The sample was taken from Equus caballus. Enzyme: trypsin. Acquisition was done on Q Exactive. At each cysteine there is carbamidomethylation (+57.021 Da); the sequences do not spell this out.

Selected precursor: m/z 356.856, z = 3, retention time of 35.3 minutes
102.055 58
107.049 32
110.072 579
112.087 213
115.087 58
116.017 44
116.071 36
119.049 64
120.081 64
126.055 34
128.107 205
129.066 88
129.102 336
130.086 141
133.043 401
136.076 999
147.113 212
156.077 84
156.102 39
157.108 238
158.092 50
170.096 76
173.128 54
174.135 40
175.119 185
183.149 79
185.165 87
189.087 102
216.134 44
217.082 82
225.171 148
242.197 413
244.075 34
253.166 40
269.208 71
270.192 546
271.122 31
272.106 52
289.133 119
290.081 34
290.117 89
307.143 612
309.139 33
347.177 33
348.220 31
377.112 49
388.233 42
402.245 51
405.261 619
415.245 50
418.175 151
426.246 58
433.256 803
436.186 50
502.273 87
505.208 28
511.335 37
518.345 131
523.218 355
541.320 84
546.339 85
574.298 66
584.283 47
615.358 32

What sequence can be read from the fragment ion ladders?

The precursor at m/z 356.856, charge 3+, has a neutral mass of 1067.546 Da.

The y-ion series, read from the C-terminus, with a start of 19.018 (water plus a proton):
y1 147.113: +128.095 = K
y2 307.143: +160.030 = C(+57.02)
y3 436.186: +129.043 = E
y4 523.218: +87.032 = S
Last y -> MH+ (whole peptide): 545.34 = an open gap

b ions: N-terminus first, starting mass one proton (1.007):
b2 270.192: +269.185 = possibly L/I + R (order not shown)
b3 433.256: +163.064 = Y
b4 546.339: +113.083 = L/I

These singly charged ions give only part of the sequence: [gap 269.185]YLSECK. Leu and Ile weigh the same, so both are written L.

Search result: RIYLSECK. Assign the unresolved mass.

Gap 269.185 -> RI (269.185)
The peptide's calculated mass is 1067.543 Da.

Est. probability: 0.99
What each peak is: 147.113 (y1) | 307.143 (y2) | 436.186 (y3) | 523.218 (y4) | 270.192 (b2) | 433.256 (b3) | 546.339 (b4) | 129.102 (y1-H2O) | 130.086 (y1-NH3) | 289.133 (y2-H2O) | 290.117 (y2-NH3) | 418.175 (y3-H2O) | 505.208 (y4-H2O) | 253.166 (b2-NH3) | 415.245 (b3-H2O) | 615.358 (b5-H2O) | 242.197 (a2) | 405.261 (a3) | 518.345 (a4) | 189.087 (SE-CO internal) | 217.082 (SE internal) | 290.081 (EC internal) | 377.112 (SEC internal) | 102.055 (imm. E) | 112.087 (imm. R-NH3) | 133.043 (imm. C(cam)) | 136.076 (imm. Y)